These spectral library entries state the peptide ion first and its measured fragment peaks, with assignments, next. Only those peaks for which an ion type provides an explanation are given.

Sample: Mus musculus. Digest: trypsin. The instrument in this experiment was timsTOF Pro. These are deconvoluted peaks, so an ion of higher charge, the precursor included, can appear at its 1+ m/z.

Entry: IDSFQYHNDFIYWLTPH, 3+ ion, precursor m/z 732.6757
229.115   13 (b2) / 235.117   32 (y2-18)
253.131   19 (y2) / 350.151   17 (YW internal)
354.177   15 (y3) / 408.704   83 (y6^2)
449.249   28 (y4-18) / 463.215   30 (b4)
467.257   109 (y4) / 560.740   12 (b9^2)
653.338   176 (y5) / 690.811   142 (b11^2)
772.341   95 (b12^2) / 816.403   239 (y6)
921.928   35 (b14^2) / 929.487   89 (y7)
940.939   34 (y14^2) / 1032.965   15 (y16-18^2)
1239.532   87 (a10) / 1267.535   209 (b10)
1729.758   77 (b13) / 1967.900   176 (y15)
2196.019   1000 (prec)
Posterior probability: 99%

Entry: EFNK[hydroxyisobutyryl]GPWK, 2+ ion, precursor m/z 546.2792
249.122   39 (a2) / 373.152   36 (b3-18)
399.711   17 (y6-17^2) / 430.246   88 (y3)
481.763   46 (y7^2) / 487.268   278 (y4)
587.283   94 (b4-18) / 701.400   57 (y5)
741.360   32 (b6-18) / 815.441   144 (y6)
962.521   16 (y7) / 1091.554   1000 (prec)
Posterior probability: 90%